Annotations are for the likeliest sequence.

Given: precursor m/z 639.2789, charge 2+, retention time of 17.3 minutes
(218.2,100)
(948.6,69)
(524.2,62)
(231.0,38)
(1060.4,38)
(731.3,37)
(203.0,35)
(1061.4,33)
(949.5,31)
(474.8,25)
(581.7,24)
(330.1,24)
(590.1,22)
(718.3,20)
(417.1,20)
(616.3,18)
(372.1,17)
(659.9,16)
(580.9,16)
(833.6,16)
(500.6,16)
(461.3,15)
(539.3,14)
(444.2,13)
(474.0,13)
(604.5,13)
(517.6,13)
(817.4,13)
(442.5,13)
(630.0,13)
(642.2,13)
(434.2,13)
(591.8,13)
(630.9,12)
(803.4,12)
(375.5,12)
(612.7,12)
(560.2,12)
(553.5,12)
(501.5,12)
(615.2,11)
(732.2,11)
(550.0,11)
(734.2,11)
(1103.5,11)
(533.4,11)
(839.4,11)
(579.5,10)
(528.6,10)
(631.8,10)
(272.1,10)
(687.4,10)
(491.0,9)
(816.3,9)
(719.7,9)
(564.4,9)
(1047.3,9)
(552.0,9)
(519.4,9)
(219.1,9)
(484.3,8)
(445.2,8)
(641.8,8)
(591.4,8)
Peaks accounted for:
218.2	y2 +AK
461.3	y4 +QD
718.3	y6 +KE
833.6	y7 +D
948.6	y8 +D
474.8	y8++
524.2	y9++ +V
231.0	b2 +DD
330.1	b3 +V
445.2	b4 +D
560.2	b5 +D
817.4	b7 +KE
1060.4	b9 +QD
203.0	a2
949.5	y8 isotope
Proposed peptide: DDVDDKEQDAK, 0.99
Modified residues: none
Formula: C50H80N14O25
Calculated mass: 1276.5419 Da
Mass error: +1.1 ppm
Backbone bonds with an ion: 6 of 10
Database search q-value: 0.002
Residues whose order the peaks leave open: K6-E7, Q8-D9, A10-K11

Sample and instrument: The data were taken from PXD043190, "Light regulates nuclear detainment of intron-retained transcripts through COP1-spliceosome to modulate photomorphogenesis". The sample material stems from Arabidopsis thaliana. Sample conditions: genotype: DCS6 overexpression (YFP tag); treatment: immunoprecipitation bait DCS6 (YFP tag). Enzymatic digestion was performed using trypsin. Recorded with HCD fragmentation (instrument: Orbitrap Fusion). Fragment tolerance: 0.5 m/z.